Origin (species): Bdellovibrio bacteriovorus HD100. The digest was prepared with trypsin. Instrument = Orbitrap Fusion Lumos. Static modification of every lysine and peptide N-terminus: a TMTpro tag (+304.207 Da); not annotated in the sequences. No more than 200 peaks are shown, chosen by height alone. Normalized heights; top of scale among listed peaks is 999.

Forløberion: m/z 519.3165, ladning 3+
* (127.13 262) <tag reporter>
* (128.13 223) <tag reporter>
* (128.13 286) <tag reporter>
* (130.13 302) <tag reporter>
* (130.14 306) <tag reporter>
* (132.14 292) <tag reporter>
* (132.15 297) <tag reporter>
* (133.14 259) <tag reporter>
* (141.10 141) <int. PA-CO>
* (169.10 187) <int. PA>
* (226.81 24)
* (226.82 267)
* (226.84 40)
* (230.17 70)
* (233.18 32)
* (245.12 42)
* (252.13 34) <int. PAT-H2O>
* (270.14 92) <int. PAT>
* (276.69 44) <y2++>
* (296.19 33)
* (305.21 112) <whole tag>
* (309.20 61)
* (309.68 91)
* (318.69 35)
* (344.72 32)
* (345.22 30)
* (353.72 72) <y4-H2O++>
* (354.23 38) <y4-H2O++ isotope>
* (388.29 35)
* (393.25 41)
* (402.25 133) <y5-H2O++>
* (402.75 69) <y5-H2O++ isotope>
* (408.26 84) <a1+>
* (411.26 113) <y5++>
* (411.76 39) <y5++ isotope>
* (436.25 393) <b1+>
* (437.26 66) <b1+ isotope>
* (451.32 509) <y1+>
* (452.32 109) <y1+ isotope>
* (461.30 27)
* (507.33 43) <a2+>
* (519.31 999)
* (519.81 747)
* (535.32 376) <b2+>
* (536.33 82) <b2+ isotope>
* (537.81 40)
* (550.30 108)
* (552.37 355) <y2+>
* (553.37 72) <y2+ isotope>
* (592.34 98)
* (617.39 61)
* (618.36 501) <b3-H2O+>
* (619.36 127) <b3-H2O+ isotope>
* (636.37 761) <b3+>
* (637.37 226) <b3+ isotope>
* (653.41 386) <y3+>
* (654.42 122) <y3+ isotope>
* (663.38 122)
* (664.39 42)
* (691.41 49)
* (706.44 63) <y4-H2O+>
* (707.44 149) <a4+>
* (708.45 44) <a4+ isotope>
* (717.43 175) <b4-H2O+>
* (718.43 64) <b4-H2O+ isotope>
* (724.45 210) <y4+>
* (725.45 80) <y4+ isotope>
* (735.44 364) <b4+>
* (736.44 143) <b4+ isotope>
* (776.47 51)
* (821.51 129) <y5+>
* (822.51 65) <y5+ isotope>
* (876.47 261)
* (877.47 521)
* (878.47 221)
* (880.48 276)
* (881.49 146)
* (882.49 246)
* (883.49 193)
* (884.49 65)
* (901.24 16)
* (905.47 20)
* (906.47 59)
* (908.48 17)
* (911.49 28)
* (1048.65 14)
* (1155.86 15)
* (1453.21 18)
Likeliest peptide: MVTVPATTK, probability 99%
Chemical formula: C57[13C]14H124N12[15N]4O19S | Precursor error: -1.5 ppm | Cleavages seen: 8 of 8 | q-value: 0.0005 | Source protein: Uncharacterized protein (Bd1904, Q6MLV0) | Protein positions: 108-116 | Species: Bdellovibrio bacteriovorus | Neutral mass: 1554.928 Da | Residues whose order the peaks leave open: none